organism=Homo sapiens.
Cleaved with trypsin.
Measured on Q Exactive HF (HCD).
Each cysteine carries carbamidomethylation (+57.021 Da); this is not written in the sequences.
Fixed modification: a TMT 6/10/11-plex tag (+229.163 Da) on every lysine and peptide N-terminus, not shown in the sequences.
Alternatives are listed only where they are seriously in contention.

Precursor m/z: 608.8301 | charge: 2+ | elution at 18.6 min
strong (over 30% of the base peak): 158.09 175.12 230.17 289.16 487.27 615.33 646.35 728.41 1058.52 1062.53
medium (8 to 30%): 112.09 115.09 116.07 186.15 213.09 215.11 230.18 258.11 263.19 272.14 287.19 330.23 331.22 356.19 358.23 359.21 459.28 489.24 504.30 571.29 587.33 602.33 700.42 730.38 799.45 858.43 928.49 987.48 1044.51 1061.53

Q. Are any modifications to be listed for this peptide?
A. Nope.

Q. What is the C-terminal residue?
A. Residue: arginine (R).

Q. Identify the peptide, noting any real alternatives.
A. GAEQLAEGGR - firm

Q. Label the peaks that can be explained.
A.
- y1, 175.12
- y3, 289.16
- y5, 489.24
- y6, 602.33
- y7, 730.38
- b1, 287.19
- b2, 358.23
- b3, 487.27
- b4, 615.33
- b5, 728.41
- b6, 799.45
- b7, 928.49
- y1-NH3, 158.09
- y2-NH3, 215.11
- y3-NH3, 272.14
- a2, 330.23
- a3, 459.28
- a4, 587.33
- a5, 700.42
- int(EQ), 258.11
- Imm-R-NH3, 112.09
- cleaved tag, 230.17

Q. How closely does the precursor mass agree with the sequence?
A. The theoretical m/z is 608.8278, which gives an error of +3.8 ppm.

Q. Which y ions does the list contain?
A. y1, y3, y5, y6 and y7.

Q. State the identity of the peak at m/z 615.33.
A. The ion b4 accounts for m/z 615.33: the first 4 residues (GAEQ), charge 1+.